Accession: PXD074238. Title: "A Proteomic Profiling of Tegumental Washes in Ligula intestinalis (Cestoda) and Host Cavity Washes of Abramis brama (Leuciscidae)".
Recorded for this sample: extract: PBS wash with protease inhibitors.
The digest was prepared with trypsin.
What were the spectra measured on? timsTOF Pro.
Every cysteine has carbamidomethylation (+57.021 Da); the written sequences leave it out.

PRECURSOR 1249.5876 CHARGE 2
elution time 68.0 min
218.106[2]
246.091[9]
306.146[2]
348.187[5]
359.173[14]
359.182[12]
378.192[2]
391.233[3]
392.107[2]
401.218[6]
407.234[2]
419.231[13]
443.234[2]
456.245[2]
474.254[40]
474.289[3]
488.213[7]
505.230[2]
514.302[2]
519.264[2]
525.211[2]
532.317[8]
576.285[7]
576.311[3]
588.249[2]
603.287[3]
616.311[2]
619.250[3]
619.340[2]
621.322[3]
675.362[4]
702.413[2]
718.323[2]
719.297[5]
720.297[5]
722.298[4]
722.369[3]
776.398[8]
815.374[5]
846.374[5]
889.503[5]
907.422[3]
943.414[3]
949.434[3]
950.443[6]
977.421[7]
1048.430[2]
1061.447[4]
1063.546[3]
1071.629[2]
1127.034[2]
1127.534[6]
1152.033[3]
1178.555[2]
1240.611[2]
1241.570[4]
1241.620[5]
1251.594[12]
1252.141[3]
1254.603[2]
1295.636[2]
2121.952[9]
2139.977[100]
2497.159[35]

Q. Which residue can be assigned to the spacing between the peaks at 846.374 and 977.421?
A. Gap: 131.047 | Match: methionine (M) | Residue mass: 131.040

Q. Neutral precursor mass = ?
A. M = (m/z − 1.00728) × 2 = 2497.161 Da.

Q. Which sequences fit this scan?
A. {"NMIPFDQMTIEDLNNTFPETK": "confident, 99%"}

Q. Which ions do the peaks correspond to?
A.
2139.977	y18
474.254	y4
359.173	b3
2121.952	b18
246.091	b2
488.213	PFDQ internal
977.421	b8
950.443	y8
720.297	PFDQMT internal
846.374	b7
1061.447	b9-NH3
619.250	PFDQM internal
621.322	y5
1063.546	y9
603.287	b5
722.369	y6
1178.555	y10
1127.034	y19++
718.323	b6
456.245	y4-H2O

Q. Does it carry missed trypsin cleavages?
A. No.

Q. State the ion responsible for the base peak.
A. At m/z 2139.977 the ion is y18, which denotes the last 18 residues (PFDQMTIEDLNNTFPETK), charge 1+.

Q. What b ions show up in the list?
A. b2, b3, b5, b6, b7, b8 and b18.